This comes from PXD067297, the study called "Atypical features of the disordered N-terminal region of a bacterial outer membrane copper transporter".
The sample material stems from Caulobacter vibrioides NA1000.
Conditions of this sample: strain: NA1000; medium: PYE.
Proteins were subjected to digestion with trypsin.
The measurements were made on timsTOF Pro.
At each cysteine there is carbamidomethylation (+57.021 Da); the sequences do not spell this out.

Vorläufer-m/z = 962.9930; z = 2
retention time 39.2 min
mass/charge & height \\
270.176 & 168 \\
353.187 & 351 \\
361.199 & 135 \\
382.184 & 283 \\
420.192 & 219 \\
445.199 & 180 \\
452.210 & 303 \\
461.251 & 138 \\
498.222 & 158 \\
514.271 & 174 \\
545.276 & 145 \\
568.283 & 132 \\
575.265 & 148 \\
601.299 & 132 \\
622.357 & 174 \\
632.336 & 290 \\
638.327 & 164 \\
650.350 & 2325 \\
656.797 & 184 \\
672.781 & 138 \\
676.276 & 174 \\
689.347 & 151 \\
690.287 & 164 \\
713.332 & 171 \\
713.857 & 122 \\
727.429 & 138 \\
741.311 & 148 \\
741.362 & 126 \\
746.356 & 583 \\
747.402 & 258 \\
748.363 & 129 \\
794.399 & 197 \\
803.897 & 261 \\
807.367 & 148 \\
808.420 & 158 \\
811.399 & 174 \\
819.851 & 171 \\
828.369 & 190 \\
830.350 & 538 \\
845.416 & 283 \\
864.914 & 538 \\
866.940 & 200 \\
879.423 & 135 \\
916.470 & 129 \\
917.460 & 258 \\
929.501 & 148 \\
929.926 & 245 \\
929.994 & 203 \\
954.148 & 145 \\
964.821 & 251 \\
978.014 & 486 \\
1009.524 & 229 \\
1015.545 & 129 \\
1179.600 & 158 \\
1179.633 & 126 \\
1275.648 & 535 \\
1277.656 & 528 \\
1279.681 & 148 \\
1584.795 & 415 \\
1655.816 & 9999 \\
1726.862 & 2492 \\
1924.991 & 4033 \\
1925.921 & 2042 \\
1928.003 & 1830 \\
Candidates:
  VVAPPGEPYVAVGSGPSWR (very strong, 99%)
Modifications: none
Error: -6.7 ppm
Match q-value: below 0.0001
Protein: Endoglucanase H (CCNA_02137, A0A0H3C9N9)
Position in protein: 234-252
Species: Caulobacter vibrioides
Precursor neutral mass: 1923.971 Da
Ions assigned: 270.18 -> b3 | 361.20 -> y2 | 545.28 -> y4 | 622.36 -> a7 | 632.34 -> b7-18 | 638.33 -> y12(2+) | 650.35 -> b7 | 689.35 -> y6 | 746.36 -> y7 | 747.40 -> b8 | 845.42 -> y8 | 916.47 -> y9 | 1009.52 -> b10 | 1015.55 -> y10 | 1179.63 -> b12 | 1275.65 -> y12 | 1655.82 -> y16 | 1726.86 -> y17 | 1924.99 -> p